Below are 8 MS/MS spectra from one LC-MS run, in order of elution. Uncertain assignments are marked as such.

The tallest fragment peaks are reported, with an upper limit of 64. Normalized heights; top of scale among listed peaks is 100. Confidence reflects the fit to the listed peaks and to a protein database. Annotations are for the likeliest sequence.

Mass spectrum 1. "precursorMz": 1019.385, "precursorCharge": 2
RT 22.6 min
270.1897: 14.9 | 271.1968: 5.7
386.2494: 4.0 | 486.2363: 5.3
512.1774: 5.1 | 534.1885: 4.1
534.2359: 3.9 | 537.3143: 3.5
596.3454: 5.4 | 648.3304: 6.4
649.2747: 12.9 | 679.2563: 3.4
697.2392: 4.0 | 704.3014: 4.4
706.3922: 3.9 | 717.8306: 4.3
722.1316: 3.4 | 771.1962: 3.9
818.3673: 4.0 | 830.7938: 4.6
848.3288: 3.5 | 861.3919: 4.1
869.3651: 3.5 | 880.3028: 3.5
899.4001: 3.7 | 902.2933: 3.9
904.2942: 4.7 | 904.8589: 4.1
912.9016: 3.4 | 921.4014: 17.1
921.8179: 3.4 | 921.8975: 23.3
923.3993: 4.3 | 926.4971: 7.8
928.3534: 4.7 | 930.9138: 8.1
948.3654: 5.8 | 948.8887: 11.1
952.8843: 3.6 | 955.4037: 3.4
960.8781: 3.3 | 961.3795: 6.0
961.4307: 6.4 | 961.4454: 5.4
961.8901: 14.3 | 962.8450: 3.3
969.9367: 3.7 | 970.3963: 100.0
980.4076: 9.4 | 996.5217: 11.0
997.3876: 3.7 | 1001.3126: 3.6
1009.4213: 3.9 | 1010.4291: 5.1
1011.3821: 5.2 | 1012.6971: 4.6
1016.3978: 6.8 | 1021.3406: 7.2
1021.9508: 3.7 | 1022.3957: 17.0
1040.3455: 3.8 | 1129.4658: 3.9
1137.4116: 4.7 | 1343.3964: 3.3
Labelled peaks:
270.1897 → b2
534.2359 → b4
537.3143 → b5-H3PO4
649.2747 → y5
704.3014 → b6-H3PO4
962.8450 → y15++
970.3963 → precursor-H3PO4++
1016.3978 → b8
1022.3957 → y8
1137.4116 → y9
Call: LRPS[+79.9663]TS[+79.9663]VDEEDEESER, moderate, 75% / LRPST[+79.9663]S[+79.9663]VDEEDEESER, very weak, 20%
Protein match: Histone-lysine N-methyltransferase SETD1B (SETD1B, Q9UPS6); Position in protein: 981-996; Precursor neutral mass: 2036.755 Da

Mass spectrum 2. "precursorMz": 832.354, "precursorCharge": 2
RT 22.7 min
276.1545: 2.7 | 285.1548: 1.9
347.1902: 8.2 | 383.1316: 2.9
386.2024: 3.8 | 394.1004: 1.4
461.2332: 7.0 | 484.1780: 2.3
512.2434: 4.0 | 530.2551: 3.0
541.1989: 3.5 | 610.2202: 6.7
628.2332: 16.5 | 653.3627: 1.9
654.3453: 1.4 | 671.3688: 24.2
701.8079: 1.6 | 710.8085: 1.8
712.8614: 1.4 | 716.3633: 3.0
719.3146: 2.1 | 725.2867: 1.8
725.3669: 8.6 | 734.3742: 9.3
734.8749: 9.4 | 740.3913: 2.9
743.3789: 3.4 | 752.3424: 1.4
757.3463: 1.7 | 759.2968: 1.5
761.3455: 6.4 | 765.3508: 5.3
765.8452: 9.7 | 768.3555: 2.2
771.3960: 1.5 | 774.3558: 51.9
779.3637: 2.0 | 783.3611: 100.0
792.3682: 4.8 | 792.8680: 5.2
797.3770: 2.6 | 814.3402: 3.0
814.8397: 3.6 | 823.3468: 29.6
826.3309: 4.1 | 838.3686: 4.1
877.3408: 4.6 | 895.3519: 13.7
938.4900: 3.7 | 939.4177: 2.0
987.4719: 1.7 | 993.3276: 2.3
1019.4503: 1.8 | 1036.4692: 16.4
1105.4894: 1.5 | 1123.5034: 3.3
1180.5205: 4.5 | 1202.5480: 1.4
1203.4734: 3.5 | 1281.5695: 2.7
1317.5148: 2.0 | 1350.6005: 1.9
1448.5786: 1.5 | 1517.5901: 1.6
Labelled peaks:
276.1545 → y2
285.1548 → b3-H3PO4
347.1902 → y3
383.1316 → b3
386.2024 → b4-H3PO4
461.2332 → y4
484.1780 → b4
530.2551 → b6-H3PO4
541.1989 → b5
610.2202 → b6-H2O
628.2332 → b6
653.3627 → y6-H2O
654.3453 → y6-NH3
671.3688 → y6
719.3146 → y14-H3PO4++
725.2867 → b7
740.3913 → y7-H3PO4
759.2968 → b14++
783.3611 → precursor-H3PO4++
823.3468 → precursor-H2O++
826.3309 → b8
838.3686 → y7
895.3519 → b9-H3PO4
938.4900 → y9-H3PO4
939.4177 → y8
993.3276 → b9
1019.4503 → y9-NH3
1036.4692 → y9
1105.4894 → b11-H3PO4
1123.5034 → y10
1180.5205 → y11
1203.4734 → b11
1281.5695 → y12
1317.5148 → b12
1350.6005 → y13-H3PO4
1448.5786 → y13
1517.5901 → b14
Call: KSS[+79.9663]TGSPTS[+79.9663]PLNAEK, moderate, 80% / KS[+79.9663]STGSPTS[+79.9663]PLNAEK, very weak, 20%
Protein match: Myosin light chain kinase, smooth muscle (MYLK, Q15746); Position in protein: 1771-1785; Precursor neutral mass: 1662.693 Da

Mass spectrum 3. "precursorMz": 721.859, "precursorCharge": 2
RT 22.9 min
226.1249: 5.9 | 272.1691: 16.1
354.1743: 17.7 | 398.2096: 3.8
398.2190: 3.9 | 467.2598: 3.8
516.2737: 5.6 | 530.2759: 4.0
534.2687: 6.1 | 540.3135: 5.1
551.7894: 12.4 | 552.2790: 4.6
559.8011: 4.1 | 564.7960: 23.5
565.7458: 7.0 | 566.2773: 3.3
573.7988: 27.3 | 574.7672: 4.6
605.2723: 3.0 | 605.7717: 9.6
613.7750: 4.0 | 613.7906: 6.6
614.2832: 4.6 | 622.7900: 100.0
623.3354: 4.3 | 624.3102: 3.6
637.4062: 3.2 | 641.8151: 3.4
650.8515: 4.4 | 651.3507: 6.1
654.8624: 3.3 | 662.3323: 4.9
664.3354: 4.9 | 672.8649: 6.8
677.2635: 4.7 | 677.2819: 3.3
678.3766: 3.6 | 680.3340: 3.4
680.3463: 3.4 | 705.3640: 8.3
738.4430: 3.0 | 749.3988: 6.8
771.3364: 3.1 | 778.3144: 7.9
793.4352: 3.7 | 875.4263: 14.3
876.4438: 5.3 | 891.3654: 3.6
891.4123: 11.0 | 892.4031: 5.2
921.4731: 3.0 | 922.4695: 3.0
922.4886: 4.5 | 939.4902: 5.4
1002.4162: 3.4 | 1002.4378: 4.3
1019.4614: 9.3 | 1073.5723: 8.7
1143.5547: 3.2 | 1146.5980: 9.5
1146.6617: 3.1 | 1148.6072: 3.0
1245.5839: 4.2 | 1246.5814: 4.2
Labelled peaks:
272.1691 → y2
354.1743 → int PQQ
467.2598 → int PQQI
565.7458 → y9-NH3++
573.7988 → y10-H3PO4++
613.7906 → y10-H2O++
614.2832 → y10-NH3++
622.7900 → y10++
623.3354 → y11-H3PO4++
672.8649 → precursor-H3PO4++
677.2819 → y5
680.3463 → y6-H3PO4
705.3640 → int PQQITH
778.3144 → y6
793.4352 → y7-H3PO4
891.4123 → y7
921.4731 → y8-H3PO4
922.4695 → y8-H3PO4 M+1
1002.4378 → y8-NH3
1019.4614 → y8
1073.5723 → b10-H3PO4
1146.5980 → y10-H3PO4
Call: VVPQQITHTS[+79.9663]PR, strong, 95%
Modifications: phosphorylation on S10; Protein match: Histone deacetylase complex subunit SAP130 (SAP130, Q9H0E3); Position in protein: 433-444; Precursor neutral mass: 1441.703 Da

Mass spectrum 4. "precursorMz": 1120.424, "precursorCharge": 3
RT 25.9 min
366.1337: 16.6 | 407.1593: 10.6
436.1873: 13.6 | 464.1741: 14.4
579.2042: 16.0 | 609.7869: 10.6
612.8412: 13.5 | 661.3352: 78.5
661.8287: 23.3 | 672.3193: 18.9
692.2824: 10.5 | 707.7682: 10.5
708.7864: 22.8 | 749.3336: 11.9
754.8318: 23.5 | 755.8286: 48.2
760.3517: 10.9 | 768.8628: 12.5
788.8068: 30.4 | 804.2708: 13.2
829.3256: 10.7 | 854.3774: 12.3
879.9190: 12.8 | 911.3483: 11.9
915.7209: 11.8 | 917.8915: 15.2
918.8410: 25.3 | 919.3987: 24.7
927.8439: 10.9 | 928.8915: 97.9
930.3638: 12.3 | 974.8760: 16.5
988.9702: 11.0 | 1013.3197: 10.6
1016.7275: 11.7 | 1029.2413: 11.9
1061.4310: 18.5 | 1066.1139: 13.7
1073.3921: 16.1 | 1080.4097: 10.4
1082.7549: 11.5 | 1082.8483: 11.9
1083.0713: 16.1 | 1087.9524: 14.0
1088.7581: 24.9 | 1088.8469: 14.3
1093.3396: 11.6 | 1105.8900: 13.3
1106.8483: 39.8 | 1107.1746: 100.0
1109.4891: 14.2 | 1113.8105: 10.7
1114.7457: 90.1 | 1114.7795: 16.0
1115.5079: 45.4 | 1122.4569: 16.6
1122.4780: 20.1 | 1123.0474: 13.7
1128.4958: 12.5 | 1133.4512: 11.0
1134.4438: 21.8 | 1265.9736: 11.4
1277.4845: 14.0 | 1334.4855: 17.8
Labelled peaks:
464.1741 → b5
579.2042 → b6
692.2824 → b7
749.3336 → y7
1114.7457 → precursor-NH3+++
1334.4855 → y23++
Call: GGTM[+15.9949]TDLDEQEDESMETT[+79.9663]GKDEDENSTGNK, very weak, 15% / GGTM[+15.9949]TDLDEQEDESMET[+79.9663]TGKDEDENSTGNK, very weak, 15% / GGTM[+15.9949]TDLDEQEDESMETTGKDEDENS[+79.9663]TGNK, very weak, 15% / GGTM[+15.9949]TDLDEQEDES[+79.9663]METTGKDEDENSTGNK, very weak, 10%
Precursor neutral mass: 3358.250 Da

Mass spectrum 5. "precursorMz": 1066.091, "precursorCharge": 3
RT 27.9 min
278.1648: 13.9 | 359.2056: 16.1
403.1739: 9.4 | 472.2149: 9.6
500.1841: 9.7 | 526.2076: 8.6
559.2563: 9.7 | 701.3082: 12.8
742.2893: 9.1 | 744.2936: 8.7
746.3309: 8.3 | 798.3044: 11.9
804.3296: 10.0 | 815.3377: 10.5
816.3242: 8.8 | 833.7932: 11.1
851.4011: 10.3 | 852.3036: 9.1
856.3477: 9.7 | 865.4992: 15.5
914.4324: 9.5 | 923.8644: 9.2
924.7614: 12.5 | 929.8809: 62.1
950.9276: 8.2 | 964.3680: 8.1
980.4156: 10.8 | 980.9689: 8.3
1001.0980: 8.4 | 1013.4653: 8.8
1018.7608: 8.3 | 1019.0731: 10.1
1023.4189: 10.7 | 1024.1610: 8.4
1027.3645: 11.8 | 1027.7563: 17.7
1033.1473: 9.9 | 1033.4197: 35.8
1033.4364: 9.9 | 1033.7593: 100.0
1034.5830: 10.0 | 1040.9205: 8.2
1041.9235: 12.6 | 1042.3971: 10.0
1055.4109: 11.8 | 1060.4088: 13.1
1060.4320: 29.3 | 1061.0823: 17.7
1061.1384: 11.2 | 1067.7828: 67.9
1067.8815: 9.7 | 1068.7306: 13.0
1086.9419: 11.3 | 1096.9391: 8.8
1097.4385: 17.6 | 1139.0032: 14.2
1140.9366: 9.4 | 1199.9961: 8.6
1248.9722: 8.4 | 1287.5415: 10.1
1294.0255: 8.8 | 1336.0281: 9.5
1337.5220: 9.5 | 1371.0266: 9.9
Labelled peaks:
359.2056 → y3
744.2936 → y12++
815.3377 → b8
1033.4364 → precursor-H3PO4+++
1060.4088 → precursor-NH3+++
1096.9391 → b21++
1097.4385 → b21++ M+1
1140.9366 → y20++
1199.9961 → y22-H3PO4++
1248.9722 → y22++
1336.0281 → b25++
Call: AEGLEEADTGASGC[+57.0215]HSHPEEQPTS[+79.9663]IS[+79.9663]PSR, weak, 50% / AEGLEEADTGASGC[+57.0215]HSHPEEQPT[+79.9663]SIS[+79.9663]PSR, very weak, 35%
Protein match: Melanophilin (MLPH, Q9BV36); Position in protein: 241-269; Precursor neutral mass: 3195.251 Da

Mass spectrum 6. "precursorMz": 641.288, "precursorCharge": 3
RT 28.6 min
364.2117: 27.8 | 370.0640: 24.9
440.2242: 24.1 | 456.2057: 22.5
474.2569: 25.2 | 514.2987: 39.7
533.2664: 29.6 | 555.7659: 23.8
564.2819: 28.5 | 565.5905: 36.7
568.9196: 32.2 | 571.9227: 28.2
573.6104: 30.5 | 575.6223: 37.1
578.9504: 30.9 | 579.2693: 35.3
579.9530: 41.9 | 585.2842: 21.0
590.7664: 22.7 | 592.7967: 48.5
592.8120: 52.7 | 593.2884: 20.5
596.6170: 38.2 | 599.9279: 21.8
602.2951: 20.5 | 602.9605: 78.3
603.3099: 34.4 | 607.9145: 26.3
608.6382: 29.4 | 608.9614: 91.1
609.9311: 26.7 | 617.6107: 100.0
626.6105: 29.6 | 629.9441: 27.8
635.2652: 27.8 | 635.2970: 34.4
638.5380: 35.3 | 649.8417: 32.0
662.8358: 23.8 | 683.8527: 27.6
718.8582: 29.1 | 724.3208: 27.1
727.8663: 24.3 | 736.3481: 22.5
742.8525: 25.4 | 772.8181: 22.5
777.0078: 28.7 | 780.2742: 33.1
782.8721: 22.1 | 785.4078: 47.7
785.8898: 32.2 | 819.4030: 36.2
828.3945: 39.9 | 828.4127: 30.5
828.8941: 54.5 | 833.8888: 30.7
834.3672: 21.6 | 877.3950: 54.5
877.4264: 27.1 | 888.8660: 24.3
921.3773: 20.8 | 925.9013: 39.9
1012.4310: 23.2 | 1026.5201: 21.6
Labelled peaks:
364.2117 → y6++
514.2987 → y4
592.8120 → y11++
608.6382 → precursor-H3PO4+++
617.6107 → y17+++
635.2970 → precursor-H2O+++
683.8527 → y13-H3PO4++
724.3208 → y13-NH3++
828.3945 → y16-H3PO4++
828.8941 → y16-H3PO4++ M+1
833.8888 → y15++
877.3950 → y16++
925.9013 → y17++
1026.5201 → y9
Call: APSDSS[+79.9663]LGTPSDGRPELR, moderate, 70% / APSDS[+79.9663]SLGTPSDGRPELR, very weak, 15%
Protein match: Cdc42-interacting protein 4 (TRIP10, Q15642); Position in protein: 294-311; Precursor neutral mass: 1920.842 Da

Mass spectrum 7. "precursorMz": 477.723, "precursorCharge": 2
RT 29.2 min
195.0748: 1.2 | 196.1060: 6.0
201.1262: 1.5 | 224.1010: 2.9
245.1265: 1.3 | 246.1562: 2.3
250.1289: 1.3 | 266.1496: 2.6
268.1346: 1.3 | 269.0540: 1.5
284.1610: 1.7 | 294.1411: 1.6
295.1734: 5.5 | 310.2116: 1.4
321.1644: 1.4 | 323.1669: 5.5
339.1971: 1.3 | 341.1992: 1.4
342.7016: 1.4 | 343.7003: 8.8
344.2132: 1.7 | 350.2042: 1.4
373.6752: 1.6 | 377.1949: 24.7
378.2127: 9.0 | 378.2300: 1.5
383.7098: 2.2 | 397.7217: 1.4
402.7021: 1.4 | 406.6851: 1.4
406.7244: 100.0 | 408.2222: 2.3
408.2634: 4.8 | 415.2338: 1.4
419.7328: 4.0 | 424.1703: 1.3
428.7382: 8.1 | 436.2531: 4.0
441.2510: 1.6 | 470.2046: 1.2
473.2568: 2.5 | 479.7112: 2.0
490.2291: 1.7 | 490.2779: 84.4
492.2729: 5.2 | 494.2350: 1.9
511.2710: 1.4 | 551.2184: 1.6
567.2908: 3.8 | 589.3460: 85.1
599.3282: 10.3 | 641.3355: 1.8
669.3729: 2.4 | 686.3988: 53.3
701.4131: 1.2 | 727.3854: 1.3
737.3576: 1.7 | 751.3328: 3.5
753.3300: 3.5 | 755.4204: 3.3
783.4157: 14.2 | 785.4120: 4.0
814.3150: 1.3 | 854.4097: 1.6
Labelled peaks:
246.1562 → y2
269.0540 → b2
295.1734 → y5++
310.2116 → int PVI
343.7003 → y6++
377.1949 → y3
378.2127 → y7-H3PO4++
415.2338 → int VIMA
428.7382 → precursor-H3PO4++
441.2510 → int PVIM
473.2568 → y4-NH3
490.2779 → y4
589.3460 → y5
669.3729 → y6-NH3
686.3988 → y6
755.4204 → y7-H3PO4
Call: TS[+79.9663]PVIMAR, strong, 95%
Modifications: phosphorylation on S2; Protein match: Rho guanine nucleotide exchange factor 11 (ARHGEF11, O15085); Position in protein: 254-261; Precursor neutral mass: 953.431 Da

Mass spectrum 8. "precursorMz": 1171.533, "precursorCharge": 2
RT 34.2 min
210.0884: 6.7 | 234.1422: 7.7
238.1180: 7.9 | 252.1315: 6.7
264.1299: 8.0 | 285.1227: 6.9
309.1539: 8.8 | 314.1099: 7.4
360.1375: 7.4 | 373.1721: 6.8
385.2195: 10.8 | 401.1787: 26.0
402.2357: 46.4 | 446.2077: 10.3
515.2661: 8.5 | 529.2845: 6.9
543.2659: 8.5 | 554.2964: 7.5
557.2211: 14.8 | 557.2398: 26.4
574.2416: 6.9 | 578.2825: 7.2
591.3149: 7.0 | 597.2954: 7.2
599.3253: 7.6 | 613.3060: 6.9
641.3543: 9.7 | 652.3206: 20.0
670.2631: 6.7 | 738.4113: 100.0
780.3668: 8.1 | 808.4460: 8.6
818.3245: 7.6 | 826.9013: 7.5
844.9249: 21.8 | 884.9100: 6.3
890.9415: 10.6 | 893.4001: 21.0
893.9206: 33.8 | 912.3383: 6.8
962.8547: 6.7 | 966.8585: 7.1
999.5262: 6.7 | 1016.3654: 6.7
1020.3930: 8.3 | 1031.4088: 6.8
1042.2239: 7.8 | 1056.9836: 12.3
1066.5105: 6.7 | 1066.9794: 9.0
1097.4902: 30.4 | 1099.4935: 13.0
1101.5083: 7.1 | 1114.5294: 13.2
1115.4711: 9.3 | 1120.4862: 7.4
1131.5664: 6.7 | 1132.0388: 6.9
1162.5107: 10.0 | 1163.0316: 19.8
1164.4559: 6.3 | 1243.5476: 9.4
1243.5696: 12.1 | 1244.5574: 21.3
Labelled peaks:
234.1422 → y2
238.1180 → a3
252.1315 → int PGP
309.1539 → int PPN
402.2357 → y4
543.2659 → int PPNPH
557.2398 → b5
641.3543 → y7
738.4113 → y8
884.9100 → y18-NH3++
1099.4935 → b10
1162.5107 → precursor-H2O++
1163.0316 → precursor-NH3++
1243.5696 → y13
Call: [-17.0265]-QPGYQPPNPHPGPSS[+79.9663]PPAAPASK, moderate, 75% / [-17.0265]-QPGYQPPNPHPGPS[+79.9663]SPPAAPASK, very weak, 15%
Protein match: Ribonuclease P protein subunit p25 (RPP25, Q9BUL9); Position in protein: 148-170; Precursor neutral mass: 2341.051 Da

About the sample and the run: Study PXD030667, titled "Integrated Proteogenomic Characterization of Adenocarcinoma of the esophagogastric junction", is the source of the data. Sample from Homo sapiens. Tissue ground in liquid nitrogen, Triton X-100 lysis, TCA precipitation, trypsin digestion; IMAC phosphopeptide enrichment for phosphoproteome; nanoElute nanoLC on 25 cm C18 column, timsTOF Pro in PASEF mode. The enzyme used for digestion was trypsin.